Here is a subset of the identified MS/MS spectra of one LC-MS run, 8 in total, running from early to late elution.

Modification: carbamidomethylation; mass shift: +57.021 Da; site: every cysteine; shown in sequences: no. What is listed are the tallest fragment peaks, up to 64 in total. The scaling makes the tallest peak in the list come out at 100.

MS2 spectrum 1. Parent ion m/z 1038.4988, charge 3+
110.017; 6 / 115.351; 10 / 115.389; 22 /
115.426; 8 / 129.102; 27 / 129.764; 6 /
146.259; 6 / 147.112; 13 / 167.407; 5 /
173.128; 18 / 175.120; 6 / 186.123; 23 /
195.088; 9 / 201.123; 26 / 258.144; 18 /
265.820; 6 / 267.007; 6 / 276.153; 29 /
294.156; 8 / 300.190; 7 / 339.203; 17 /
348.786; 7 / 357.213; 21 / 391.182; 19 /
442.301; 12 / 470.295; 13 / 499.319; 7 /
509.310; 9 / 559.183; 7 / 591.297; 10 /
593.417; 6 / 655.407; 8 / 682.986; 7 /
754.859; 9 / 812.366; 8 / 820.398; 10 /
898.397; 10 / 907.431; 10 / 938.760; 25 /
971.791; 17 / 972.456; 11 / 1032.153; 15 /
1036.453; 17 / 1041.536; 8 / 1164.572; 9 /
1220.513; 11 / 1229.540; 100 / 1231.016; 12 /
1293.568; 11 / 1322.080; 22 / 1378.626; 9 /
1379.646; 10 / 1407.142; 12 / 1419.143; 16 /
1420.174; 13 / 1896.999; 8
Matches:
#1 SLVGLGKPSSDFETADESQKESTQSIDEK as its M+1 isotope (prob. 99%)
Source protein: Uncharacterized protein (AXG93_163s1270, A0A176VCA7)
Identified fragments:
110.017; 6 <?> / 115.351; 10 <?> / 115.389; 22 <?> /
115.426; 8 <?> / 129.102; 27 <y1-H2O> / 129.764; 6 <?> /
146.259; 6 <?> / 147.112; 13 <y1> / 167.407; 5 <?> /
173.128; 18 <a2> / 175.120; 6 <?> / 186.123; 23 <int GK> /
195.088; 9 <?> / 201.123; 26 <b2> / 258.144; 18 <y2-H2O> /
265.820; 6 <?> / 267.007; 6 <?> / 276.153; 29 <y2> /
294.156; 8 <?> / 300.190; 7 <b3> / 339.203; 17 <b4-H2O> /
348.786; 7 <?> / 357.213; 21 <b4> / 391.182; 19 <y3> /
442.301; 12 <a5> / 470.295; 13 <b5> / 499.319; 7 <?> /
509.310; 9 <b6-H2O> / 559.183; 7 <?> / 591.297; 10 <y5> /
593.417; 6 <?> / 655.407; 8 <b7> / 682.986; 7 <?> /
754.859; 9 <y13 2+> / 812.366; 8 <y14 2+> / 820.398; 10 <y7> /
898.397; 10 <y16 2+> / 907.431; 10 <y8> / 938.760; 25 <?> /
971.791; 17 <?> / 972.456; 11 <?> / 1032.153; 15 <precursor-H2O 3+> /
1036.453; 17 <y18 2+> / 1041.536; 8 <b11> / 1164.572; 9 <y10> /
1220.513; 11 <y22-H2O 2+> / 1229.540; 100 <y22 2+> / 1231.016; 12 <?> /
1293.568; 11 <y23 2+> / 1322.080; 22 <y24 2+> / 1378.626; 9 <y25 2+> /
1379.646; 10 <y12> / 1407.142; 12 <y26 2+> / 1419.143; 16 <b27 2+> /
1420.174; 13 <?> / 1896.999; 8 <?>

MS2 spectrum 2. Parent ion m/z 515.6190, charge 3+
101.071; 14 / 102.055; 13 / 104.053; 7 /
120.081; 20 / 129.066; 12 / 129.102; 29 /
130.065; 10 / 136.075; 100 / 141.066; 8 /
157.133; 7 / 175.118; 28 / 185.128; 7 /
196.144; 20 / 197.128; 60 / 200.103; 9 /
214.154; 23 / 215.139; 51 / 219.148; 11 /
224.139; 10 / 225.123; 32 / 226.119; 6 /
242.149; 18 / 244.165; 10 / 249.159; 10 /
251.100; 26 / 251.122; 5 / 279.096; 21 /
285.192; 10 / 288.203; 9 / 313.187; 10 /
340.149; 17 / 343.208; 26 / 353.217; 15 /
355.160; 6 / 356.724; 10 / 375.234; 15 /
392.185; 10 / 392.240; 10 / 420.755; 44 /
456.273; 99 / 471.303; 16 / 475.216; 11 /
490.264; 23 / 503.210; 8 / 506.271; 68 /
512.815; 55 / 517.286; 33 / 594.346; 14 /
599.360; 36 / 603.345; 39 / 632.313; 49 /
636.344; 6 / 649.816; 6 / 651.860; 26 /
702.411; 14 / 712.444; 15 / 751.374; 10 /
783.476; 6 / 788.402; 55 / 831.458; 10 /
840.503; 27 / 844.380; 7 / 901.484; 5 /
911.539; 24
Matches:
#1 ELDYLAGAIQKPAR (prob. 99%)
Source protein: Phosphoglycerate kinase (AXG93_1543s1030, A0A176VXE6)
Identified fragments:
101.071; 14 <imm(Q)> / 102.055; 13 <a1> / 104.053; 7 <?> /
120.081; 20 <?> / 129.066; 12 <int AG> / 129.102; 29 <?> /
130.065; 10 <?> / 136.075; 100 <imm(Y)> / 141.066; 8 <?> /
157.133; 7 <int LA-CO> / 175.118; 28 <y1> / 185.128; 7 <int LA> /
196.144; 20 <?> / 197.128; 60 <?> / 200.103; 9 <int AGA> /
214.154; 23 <int IQ-CO> / 215.139; 51 <a2> / 219.148; 11 <?> /
224.139; 10 <?> / 225.123; 32 <b2-H2O> / 226.119; 6 <?> /
242.149; 18 <int IQ> / 244.165; 10 <?> / 249.159; 10 <?> /
251.100; 26 <int DY-CO> / 251.122; 5 <?> / 279.096; 21 <int DY> /
285.192; 10 <?> / 288.203; 9 <?> / 313.187; 10 <int AIQ> /
340.149; 17 <b3-H2O> / 343.208; 26 <y3> / 353.217; 15 <?> /
355.160; 6 <?> / 356.724; 10 <y6 2+> / 375.234; 15 <?> /
392.185; 10 <?> / 392.240; 10 <y7 2+> / 420.755; 44 <y8 2+> /
456.273; 99 <y9 2+> / 471.303; 16 <y4> / 475.216; 11 <?> /
490.264; 23 <?> / 503.210; 8 <b4-H2O> / 506.271; 68 <?> /
512.815; 55 <y10 2+> / 517.286; 33 <?> / 594.346; 14 <y11 2+> /
599.360; 36 <y5> / 603.345; 39 <?> / 632.313; 49 <?> /
636.344; 6 <?> / 649.816; 6 <?> / 651.860; 26 <y12 2+> /
702.411; 14 <?> / 712.444; 15 <y6> / 751.374; 10 <?> /
783.476; 6 <y7> / 788.402; 55 <?> / 831.458; 10 <?> /
840.503; 27 <y8> / 844.380; 7 <?> / 901.484; 5 <?> /
911.539; 24 <y9>

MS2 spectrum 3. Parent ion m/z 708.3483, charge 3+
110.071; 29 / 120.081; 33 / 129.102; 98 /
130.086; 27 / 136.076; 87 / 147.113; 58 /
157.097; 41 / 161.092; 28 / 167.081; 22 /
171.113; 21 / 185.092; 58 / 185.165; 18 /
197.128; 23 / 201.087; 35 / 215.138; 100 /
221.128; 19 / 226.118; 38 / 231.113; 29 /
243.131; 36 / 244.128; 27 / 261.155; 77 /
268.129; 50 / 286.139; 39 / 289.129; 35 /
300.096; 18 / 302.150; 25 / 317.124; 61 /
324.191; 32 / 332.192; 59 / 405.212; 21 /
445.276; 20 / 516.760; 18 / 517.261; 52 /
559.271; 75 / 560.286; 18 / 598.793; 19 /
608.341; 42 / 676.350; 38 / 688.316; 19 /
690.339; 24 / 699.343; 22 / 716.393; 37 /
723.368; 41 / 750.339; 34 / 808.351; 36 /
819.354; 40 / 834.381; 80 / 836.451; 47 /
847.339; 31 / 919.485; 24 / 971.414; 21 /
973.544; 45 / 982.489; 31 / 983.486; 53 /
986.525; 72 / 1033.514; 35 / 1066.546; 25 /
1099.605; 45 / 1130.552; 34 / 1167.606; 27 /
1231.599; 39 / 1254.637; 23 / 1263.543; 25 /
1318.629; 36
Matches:
#1 EIVLPAHVEESVMEPDAEK as its M+1 isotope (prob. 90%)
Source protein: Uncharacterized protein (AXG93_2381s1380, A0A176VQ56)
Identified fragments:
110.071; 29 <imm(H)> / 120.081; 33 <?> / 129.102; 98 <y1-H2O> /
130.086; 27 <y1-NH3> / 136.076; 87 <?> / 147.113; 58 <y1> /
157.097; 41 <?> / 161.092; 28 <?> / 167.081; 22 <?> /
171.113; 21 <?> / 185.092; 58 <?> / 185.165; 18 <?> /
197.128; 23 <?> / 201.087; 35 <?> / 215.138; 100 <a2> /
221.128; 19 <?> / 226.118; 38 <?> / 231.113; 29 <?> /
243.131; 36 <b2> / 244.128; 27 <?> / 261.155; 77 <?> /
268.129; 50 <?> / 286.139; 39 <?> / 289.129; 35 <?> /
300.096; 18 <?> / 302.150; 25 <?> / 317.124; 61 <?> /
324.191; 32 <b3-H2O> / 332.192; 59 <?> / 405.212; 21 <?> /
445.276; 20 <?> / 516.760; 18 <?> / 517.261; 52 <?> /
559.271; 75 <y5> / 560.286; 18 <?> / 598.793; 19 <?> /
608.341; 42 <?> / 676.350; 38 <?> / 688.316; 19 <y6> /
690.339; 24 <?> / 699.343; 22 <?> / 716.393; 37 <?> /
723.368; 41 <?> / 750.339; 34 <y13 2+> / 808.351; 36 <?> /
819.354; 40 <y7> / 834.381; 80 <y15 2+> / 836.451; 47 <?> /
847.339; 31 <?> / 919.485; 24 <?> / 971.414; 21 <?> /
973.544; 45 <?> / 982.489; 31 <?> / 983.486; 53 <?> /
986.525; 72 <?> / 1033.514; 35 <?> / 1066.546; 25 <?> /
1099.605; 45 <?> / 1130.552; 34 <?> / 1167.606; 27 <?> /
1231.599; 39 <?> / 1254.637; 23 <?> / 1263.543; 25 <y11> /
1318.629; 36 <?>

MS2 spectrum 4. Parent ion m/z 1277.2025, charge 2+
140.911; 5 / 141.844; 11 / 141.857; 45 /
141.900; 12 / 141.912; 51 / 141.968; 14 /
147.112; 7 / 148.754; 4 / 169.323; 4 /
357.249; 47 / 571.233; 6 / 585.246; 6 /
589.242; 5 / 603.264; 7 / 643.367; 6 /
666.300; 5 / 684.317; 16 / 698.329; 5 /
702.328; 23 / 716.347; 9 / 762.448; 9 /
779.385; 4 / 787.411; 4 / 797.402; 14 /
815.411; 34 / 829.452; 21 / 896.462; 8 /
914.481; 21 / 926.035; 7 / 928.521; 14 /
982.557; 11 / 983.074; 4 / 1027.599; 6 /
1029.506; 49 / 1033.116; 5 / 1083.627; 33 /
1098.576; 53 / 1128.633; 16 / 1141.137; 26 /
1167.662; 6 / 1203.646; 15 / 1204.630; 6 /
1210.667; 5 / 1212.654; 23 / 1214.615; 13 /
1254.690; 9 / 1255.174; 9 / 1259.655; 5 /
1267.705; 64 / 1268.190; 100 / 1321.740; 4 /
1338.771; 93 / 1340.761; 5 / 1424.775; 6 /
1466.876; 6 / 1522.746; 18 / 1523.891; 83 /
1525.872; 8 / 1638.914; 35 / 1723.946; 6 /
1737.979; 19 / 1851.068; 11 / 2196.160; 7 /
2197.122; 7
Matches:
#1 VGDDTTLLVDGKPITVVSNRDPLK as its M+1 isotope (prob. 99%)
Source protein: Glyceraldehyde-3-phosphate dehydrogenase (AXG93_812s1060, A0A176VZ06)
Identified fragments:
140.911; 5 <?> / 141.844; 11 <?> / 141.857; 45 <?> /
141.900; 12 <?> / 141.912; 51 <?> / 141.968; 14 <?> /
147.112; 7 <y1> / 148.754; 4 <?> / 169.323; 4 <?> /
357.249; 47 <y3> / 571.233; 6 <b6-H2O> / 585.246; 6 <?> /
589.242; 5 <b6> / 603.264; 7 <?> / 643.367; 6 <?> /
666.300; 5 <?> / 684.317; 16 <b7-H2O> / 698.329; 5 <?> /
702.328; 23 <b7> / 716.347; 9 <?> / 762.448; 9 <y14 2+> /
779.385; 4 <?> / 787.411; 4 <?> / 797.402; 14 <b8-H2O> /
815.411; 34 <b8> / 829.452; 21 <y7> / 896.462; 8 <b9-H2O> /
914.481; 21 <b9> / 926.035; 7 <y17 2+> / 928.521; 14 <y8> /
982.557; 11 <?> / 983.074; 4 <?> / 1027.599; 6 <y9> /
1029.506; 49 <b10> / 1033.116; 5 <?> / 1083.627; 33 <y20 2+> /
1098.576; 53 <b21 2+> / 1128.633; 16 <y10> / 1141.137; 26 <y21 2+> /
1167.662; 6 <?> / 1203.646; 15 <b23 2+> / 1204.630; 6 <?> /
1210.667; 5 <?> / 1212.654; 23 <?> / 1214.615; 13 <b12> /
1254.690; 9 <?> / 1255.174; 9 <?> / 1259.655; 5 <?> /
1267.705; 64 <precursor-H2O 2+> / 1268.190; 100 <precursor-NH3 2+> / 1321.740; 4 <y12-NH3> /
1338.771; 93 <y12> / 1340.761; 5 <?> / 1424.775; 6 <b14> /
1466.876; 6 <y13> / 1522.746; 18 <?> / 1523.891; 83 <y14> /
1525.872; 8 <?> / 1638.914; 35 <y15> / 1723.946; 6 <b17> /
1737.979; 19 <y16> / 1851.068; 11 <y17> / 2196.160; 7 <b21> /
2197.122; 7 <?>

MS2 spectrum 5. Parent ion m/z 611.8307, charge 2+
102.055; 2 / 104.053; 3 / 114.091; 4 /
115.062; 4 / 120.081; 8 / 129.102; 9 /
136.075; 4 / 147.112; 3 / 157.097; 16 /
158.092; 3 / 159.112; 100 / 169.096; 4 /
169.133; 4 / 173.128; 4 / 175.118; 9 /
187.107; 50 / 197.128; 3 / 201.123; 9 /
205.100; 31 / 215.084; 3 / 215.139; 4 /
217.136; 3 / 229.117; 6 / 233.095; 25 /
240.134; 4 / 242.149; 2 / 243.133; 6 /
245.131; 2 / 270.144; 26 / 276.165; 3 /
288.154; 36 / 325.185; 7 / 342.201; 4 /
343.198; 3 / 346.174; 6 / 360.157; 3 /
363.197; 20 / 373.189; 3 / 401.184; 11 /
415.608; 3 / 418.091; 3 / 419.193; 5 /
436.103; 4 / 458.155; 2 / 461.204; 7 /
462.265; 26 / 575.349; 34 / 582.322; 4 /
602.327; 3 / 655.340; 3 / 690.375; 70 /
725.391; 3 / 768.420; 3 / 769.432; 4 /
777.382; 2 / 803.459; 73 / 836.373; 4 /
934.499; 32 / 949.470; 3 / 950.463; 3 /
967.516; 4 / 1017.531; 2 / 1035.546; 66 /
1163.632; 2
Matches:
#1 SVTMLDIVSTR as its M+1 isotope (prob. 99%)
Identified fragments:
102.055; 2 <?> / 104.053; 3 <imm(M)> / 114.091; 4 <?> /
115.062; 4 <?> / 120.081; 8 <?> / 129.102; 9 <?> /
136.075; 4 <?> / 147.112; 3 <?> / 157.097; 16 <?> /
158.092; 3 <y1-NH3> / 159.112; 100 <a2> / 169.096; 4 <b2-H2O> /
169.133; 4 <?> / 173.128; 4 <int VT-CO> / 175.118; 9 <y1> /
187.107; 50 <b2> / 197.128; 3 <?> / 201.123; 9 <int VT> /
205.100; 31 <int TM-CO> / 215.084; 3 <int TM-H2O> / 215.139; 4 <?> /
217.136; 3 <int ML-CO> / 229.117; 6 <int LD> / 233.095; 25 <int TM> /
240.134; 4 <?> / 242.149; 2 <?> / 243.133; 6 <?> /
245.131; 2 <int ML> / 270.144; 26 <b3-H2O> / 276.165; 3 <y2> /
288.154; 36 <b3> / 325.185; 7 <?> / 342.201; 4 <int LDI> /
343.198; 3 <?> / 346.174; 6 <y3-NH3> / 360.157; 3 <int MLD> /
363.197; 20 <y3> / 373.189; 3 <?> / 401.184; 11 <b4-H2O> /
415.608; 3 <?> / 418.091; 3 <?> / 419.193; 5 <b4> /
436.103; 4 <?> / 458.155; 2 <?> / 461.204; 7 <int TMLD> /
462.265; 26 <y4> / 575.349; 34 <y5> / 582.322; 4 <?> /
602.327; 3 <precursor-H2O 2+> / 655.340; 3 <?> / 690.375; 70 <y6> /
725.391; 3 <?> / 768.420; 3 <?> / 769.432; 4 <?> /
777.382; 2 <?> / 803.459; 73 <y7> / 836.373; 4 <?> /
934.499; 32 <y8> / 949.470; 3 <?> / 950.463; 3 <?> /
967.516; 4 <?> / 1017.531; 2 <y9-H2O> / 1035.546; 66 <y9> /
1163.632; 2 <?>

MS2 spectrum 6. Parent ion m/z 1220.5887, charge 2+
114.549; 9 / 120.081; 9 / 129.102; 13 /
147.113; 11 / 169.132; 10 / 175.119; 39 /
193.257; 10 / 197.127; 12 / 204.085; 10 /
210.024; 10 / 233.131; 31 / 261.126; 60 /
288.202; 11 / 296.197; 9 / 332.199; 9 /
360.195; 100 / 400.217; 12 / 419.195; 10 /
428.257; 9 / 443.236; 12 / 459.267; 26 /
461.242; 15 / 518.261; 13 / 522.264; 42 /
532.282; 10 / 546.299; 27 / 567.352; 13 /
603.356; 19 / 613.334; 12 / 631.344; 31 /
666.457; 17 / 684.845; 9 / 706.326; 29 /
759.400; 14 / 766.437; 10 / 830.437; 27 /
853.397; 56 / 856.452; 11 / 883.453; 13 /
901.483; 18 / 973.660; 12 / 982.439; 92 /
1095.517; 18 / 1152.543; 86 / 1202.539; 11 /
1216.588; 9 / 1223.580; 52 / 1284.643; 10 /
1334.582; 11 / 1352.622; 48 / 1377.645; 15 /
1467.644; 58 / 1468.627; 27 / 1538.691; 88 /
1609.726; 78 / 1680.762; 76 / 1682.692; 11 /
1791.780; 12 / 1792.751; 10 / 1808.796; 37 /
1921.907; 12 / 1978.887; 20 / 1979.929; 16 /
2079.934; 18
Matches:
#1 M[Oxidation]LVTGLQAAADEAGIEFCSGNIR as its M+1 isotope (prob. 99%)
Source protein: glutamate-1-semialdehyde 2,1-aminomutase (MARPO_0094s0038, A0A2R6WG96)
Identified fragments:
114.549; 9 <?> / 120.081; 9 <imm(F)> / 129.102; 13 <?> /
147.113; 11 <?> / 169.132; 10 <?> / 175.119; 39 <y1> /
193.257; 10 <?> / 197.127; 12 <b2-CH4SO> / 204.085; 10 <?> /
210.024; 10 <?> / 233.131; 31 <a2> / 261.126; 60 <b2> /
288.202; 11 <y2> / 296.197; 9 <b3-CH4SO> / 332.199; 9 <a3> /
360.195; 100 <b3> / 400.217; 12 <int TGLQ> / 419.195; 10 <?> /
428.257; 9 <?> / 443.236; 12 <b4-H2O> / 459.267; 26 <y4> /
461.242; 15 <b4> / 518.261; 13 <b5> / 522.264; 42 <?> /
532.282; 10 <?> / 546.299; 27 <y5> / 567.352; 13 <b6-CH4SO> /
603.356; 19 <a6> / 613.334; 12 <b6-H2O> / 631.344; 31 <b6> /
666.457; 17 <?> / 684.845; 9 <?> / 706.326; 29 <y6> /
759.400; 14 <b7> / 766.437; 10 <?> / 830.437; 27 <b8> /
853.397; 56 <y7> / 856.452; 11 <?> / 883.453; 13 <?> /
901.483; 18 <b9> / 973.660; 12 <?> / 982.439; 92 <y8> /
1095.517; 18 <y9> / 1152.543; 86 <y10> / 1202.539; 11 <?> /
1216.588; 9 <b12> / 1223.580; 52 <y11> / 1284.643; 10 <?> /
1334.582; 11 <?> / 1352.622; 48 <y12> / 1377.645; 15 <?> /
1467.644; 58 <y13> / 1468.627; 27 <?> / 1538.691; 88 <y14> /
1609.726; 78 <y15> / 1680.762; 76 <y16> / 1682.692; 11 <?> /
1791.780; 12 <y17-NH3> / 1792.751; 10 <?> / 1808.796; 37 <?> /
1921.907; 12 <y18> / 1978.887; 20 <?> / 1979.929; 16 <?> /
2079.934; 18 <?>

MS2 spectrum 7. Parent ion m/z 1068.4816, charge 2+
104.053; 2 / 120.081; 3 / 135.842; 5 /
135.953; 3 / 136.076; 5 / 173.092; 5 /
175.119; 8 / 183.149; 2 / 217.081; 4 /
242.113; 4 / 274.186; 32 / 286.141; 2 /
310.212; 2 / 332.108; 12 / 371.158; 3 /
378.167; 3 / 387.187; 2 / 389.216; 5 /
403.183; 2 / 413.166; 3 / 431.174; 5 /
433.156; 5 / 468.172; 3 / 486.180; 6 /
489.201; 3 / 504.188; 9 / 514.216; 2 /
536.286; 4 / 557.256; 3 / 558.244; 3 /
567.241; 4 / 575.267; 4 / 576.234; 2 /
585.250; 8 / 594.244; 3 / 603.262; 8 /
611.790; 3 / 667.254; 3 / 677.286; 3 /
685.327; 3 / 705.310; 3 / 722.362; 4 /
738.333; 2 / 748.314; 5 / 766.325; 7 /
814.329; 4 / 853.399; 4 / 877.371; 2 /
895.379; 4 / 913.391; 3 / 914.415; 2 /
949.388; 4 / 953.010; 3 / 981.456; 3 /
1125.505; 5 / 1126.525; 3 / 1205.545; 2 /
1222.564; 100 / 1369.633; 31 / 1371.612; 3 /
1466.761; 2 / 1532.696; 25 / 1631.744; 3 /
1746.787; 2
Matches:
#1 ATSEDVYFPGSQMWFDVR as its M+1 isotope (prob. 99%)
Source protein: Probable glucan 1,3-alpha-glucosidase (AXG93_2139s1020, A0A176WKH6)
Identified fragments:
104.053; 2 <imm(M)> / 120.081; 3 <imm(F)> / 135.842; 5 <?> /
135.953; 3 <?> / 136.076; 5 <imm(Y)> / 173.092; 5 <b2> /
175.119; 8 <y1> / 183.149; 2 <?> / 217.081; 4 <int SE> /
242.113; 4 <b3-H2O> / 274.186; 32 <y2> / 286.141; 2 <?> /
310.212; 2 <?> / 332.108; 12 <int SED> / 371.158; 3 <b4-H2O> /
378.167; 3 <int DVY> / 387.187; 2 <?> / 389.216; 5 <y3> /
403.183; 2 <?> / 413.166; 3 <?> / 431.174; 5 <int SEDV> /
433.156; 5 <int TSED> / 468.172; 3 <?> / 486.180; 6 <b5-H2O> /
489.201; 3 <?> / 504.188; 9 <b5> / 514.216; 2 <?> /
536.286; 4 <y4> / 557.256; 3 <?> / 558.244; 3 <?> /
567.241; 4 <?> / 575.267; 4 <a6> / 576.234; 2 <?> /
585.250; 8 <b6-H2O> / 594.244; 3 <?> / 603.262; 8 <b6> /
611.790; 3 <y10 2+> / 667.254; 3 <?> / 677.286; 3 <?> /
685.327; 3 <y11 2+> / 705.310; 3 <?> / 722.362; 4 <y5> /
738.333; 2 <a7> / 748.314; 5 <b7-H2O> / 766.325; 7 <b7> /
814.329; 4 <?> / 853.399; 4 <y6> / 877.371; 2 <?> /
895.379; 4 <b8-H2O> / 913.391; 3 <b8> / 914.415; 2 <?> /
949.388; 4 <?> / 953.010; 3 <?> / 981.456; 3 <y7> /
1125.505; 5 <y9> / 1126.525; 3 <?> / 1205.545; 2 <y10-NH3> /
1222.564; 100 <y10> / 1369.633; 31 <y11> / 1371.612; 3 <?> /
1466.761; 2 <?> / 1532.696; 25 <y12> / 1631.744; 3 <?> /
1746.787; 2 <y14>

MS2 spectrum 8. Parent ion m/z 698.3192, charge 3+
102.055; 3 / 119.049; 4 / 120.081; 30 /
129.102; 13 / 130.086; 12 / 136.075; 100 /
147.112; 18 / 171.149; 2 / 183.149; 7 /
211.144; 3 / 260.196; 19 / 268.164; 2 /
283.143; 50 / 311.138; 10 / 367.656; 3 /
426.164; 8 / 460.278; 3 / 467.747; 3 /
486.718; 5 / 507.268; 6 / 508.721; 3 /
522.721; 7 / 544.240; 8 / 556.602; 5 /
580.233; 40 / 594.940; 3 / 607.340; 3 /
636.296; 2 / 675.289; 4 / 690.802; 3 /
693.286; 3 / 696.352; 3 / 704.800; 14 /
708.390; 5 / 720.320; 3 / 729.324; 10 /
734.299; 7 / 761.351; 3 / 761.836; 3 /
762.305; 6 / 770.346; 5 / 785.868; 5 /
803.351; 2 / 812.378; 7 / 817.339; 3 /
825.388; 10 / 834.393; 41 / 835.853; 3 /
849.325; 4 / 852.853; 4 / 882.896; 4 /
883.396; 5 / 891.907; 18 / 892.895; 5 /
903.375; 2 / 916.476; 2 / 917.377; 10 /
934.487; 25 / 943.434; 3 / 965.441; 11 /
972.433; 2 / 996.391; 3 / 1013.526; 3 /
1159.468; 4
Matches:
#1 YFDPLGLAEDPETFAELK plus a calcium ion in place of two protons (+37.947 Da), site not determined (prob. 90%)
Identified fragments:
102.055; 3 <imm(E)> / 119.049; 4 <?> / 120.081; 30 <imm(F)> /
129.102; 13 <y1-H2O> / 130.086; 12 <y1-NH3> / 136.075; 100 <imm(Y)> /
147.112; 18 <y1> / 171.149; 2 <?> / 183.149; 7 <int PL-CO> /
211.144; 3 <int PL> / 260.196; 19 <y2> / 268.164; 2 <int PLG> /
283.143; 50 <a2> / 311.138; 10 <b2> / 367.656; 3 <?> /
426.164; 8 <b3> / 460.278; 3 <y4> / 467.747; 3 <y8 2+> /
486.718; 5 <?> / 507.268; 6 <?> / 508.721; 3 <?> /
522.721; 7 <?> / 544.240; 8 <?> / 556.602; 5 <y15 3+> /
580.233; 40 <?> / 594.940; 3 <y16 3+> / 607.340; 3 <y5> /
636.296; 2 <b5> / 675.289; 4 <?> / 690.802; 3 <?> /
693.286; 3 <?> / 696.352; 3 <?> / 704.800; 14 <?> /
708.390; 5 <y6> / 720.320; 3 <y13-H2O 2+> / 729.324; 10 <y13 2+> /
734.299; 7 <?> / 761.351; 3 <?> / 761.836; 3 <?> /
762.305; 6 <?> / 770.346; 5 <?> / 785.868; 5 <y14 2+> /
803.351; 2 <?> / 812.378; 7 <?> / 817.339; 3 <?> /
825.388; 10 <y15-H2O 2+> / 834.393; 41 <y15 2+> / 835.853; 3 <?> /
849.325; 4 <?> / 852.853; 4 <?> / 882.896; 4 <y16-H2O 2+> /
883.396; 5 <y16-NH3 2+> / 891.907; 18 <y16 2+> / 892.895; 5 <?> /
903.375; 2 <?> / 916.476; 2 <y8-H2O> / 917.377; 10 <?> /
934.487; 25 <y8> / 943.434; 3 <?> / 965.441; 11 <y17 2+> /
972.433; 2 <?> / 996.391; 3 <?> / 1013.526; 3 <?> /
1159.468; 4 <b10>

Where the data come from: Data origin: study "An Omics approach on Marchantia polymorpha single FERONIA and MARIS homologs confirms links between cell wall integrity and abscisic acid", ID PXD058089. Material from Marchantia polymorpha was analysed. Digestion protease: trypsin. Instrument: Q Exactive Plus; fragmentation: HCD.